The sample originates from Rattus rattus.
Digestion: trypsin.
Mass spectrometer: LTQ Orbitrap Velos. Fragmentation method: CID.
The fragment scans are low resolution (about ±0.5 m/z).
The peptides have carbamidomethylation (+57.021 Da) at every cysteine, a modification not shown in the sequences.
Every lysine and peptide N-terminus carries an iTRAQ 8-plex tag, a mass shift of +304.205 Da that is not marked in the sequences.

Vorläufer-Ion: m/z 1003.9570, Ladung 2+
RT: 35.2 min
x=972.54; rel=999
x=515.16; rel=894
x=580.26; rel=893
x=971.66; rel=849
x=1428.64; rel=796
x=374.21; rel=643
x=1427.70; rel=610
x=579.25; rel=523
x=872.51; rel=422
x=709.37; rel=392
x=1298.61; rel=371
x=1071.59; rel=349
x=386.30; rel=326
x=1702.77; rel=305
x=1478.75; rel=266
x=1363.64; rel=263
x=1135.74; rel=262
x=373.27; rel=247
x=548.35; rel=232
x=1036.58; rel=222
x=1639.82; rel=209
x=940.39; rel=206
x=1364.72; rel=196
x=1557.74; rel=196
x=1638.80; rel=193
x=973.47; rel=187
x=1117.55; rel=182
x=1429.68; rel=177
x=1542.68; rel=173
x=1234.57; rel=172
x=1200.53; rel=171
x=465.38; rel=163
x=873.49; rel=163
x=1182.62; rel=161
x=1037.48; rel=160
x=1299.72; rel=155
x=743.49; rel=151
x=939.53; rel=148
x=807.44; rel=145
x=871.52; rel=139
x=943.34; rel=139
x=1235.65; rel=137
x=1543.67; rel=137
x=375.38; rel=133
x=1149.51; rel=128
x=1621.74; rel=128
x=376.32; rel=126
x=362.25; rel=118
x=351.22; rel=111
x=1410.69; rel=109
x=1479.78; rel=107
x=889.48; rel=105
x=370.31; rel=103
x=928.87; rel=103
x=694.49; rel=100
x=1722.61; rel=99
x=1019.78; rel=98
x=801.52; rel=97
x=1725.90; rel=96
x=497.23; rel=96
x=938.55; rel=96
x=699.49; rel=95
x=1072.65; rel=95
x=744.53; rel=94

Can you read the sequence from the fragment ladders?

The neutral mass of the precursor (m/z 1003.9570, 2+) is 2005.899 Da.

Start at 19.018 (water plus a proton) and follow the y series from the C-terminus:
y? 579.25: +560.23 = a gap consistent with K(+304.21) + Q
y? 694.49: +115.24 = D
y? 807.44: +112.95 = L/I
y? 1036.58: +229.14 = a gap consistent with D + N, or Q + T
y? 1135.74: +99.16 = V
y? 1298.61: +162.87 = Y
y? 1427.70: +129.09 = E
y? 1542.68: +114.98 = D
Difference between MH+ and the last y ion: 464.23 = C(+57.02) with the terminal +304.21

Stepping through the b ions from the N-terminus, beginning from a proton (1.007):
b1 465.38: +464.37 = C(+57.02) with the terminal +304.21
b2 580.26: +114.88 = D
b3 709.37: +129.11 = E
b4 872.51: +163.14 = Y
b5 971.66: +99.15 = V
b7 1200.53: +228.87 = a gap consistent with D + N, or Q + T
b9 1428.64: +228.11 = a gap consistent with D + L/I, or E + V, or M + P, or N + N
b10 1557.74: +129.10 = E
From: last b ion; to: whole peptide (MH+ - H2O); difference: 431.16 = a gap, left open

From these steps alone: CDEYV[228.87 Da]LDE[431.16 Da]. I and L are not distinguished.

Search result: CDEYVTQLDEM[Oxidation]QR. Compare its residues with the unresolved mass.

228.87 = TQ (calculated 229.106)
431.16 = M[Oxidation]QR (calculated 431.195)
Whole peptide: calculated 2005.903 Da, measured 2005.899.

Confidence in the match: 99%
Annotated peaks: b2 580.26 | b5 971.66 | b9 1428.64 | y11 1427.70 | y4 579.25 | b4 872.51 | b3 709.37 | y10 1298.61 | y9 1135.74 | y8 1036.58 | b10 1557.74 | y9-18 1117.55 | b9 isotope 1429.68 | y12 1542.68 | b7 1200.53 | b1 465.38 | b4 isotope 873.49 | b7-18 1182.62 | y8 isotope 1037.48 | y10 isotope 1299.72 | y6 807.44 | y12 isotope 1543.67 | b9-18 or y11-17 1410.69 | y5 694.49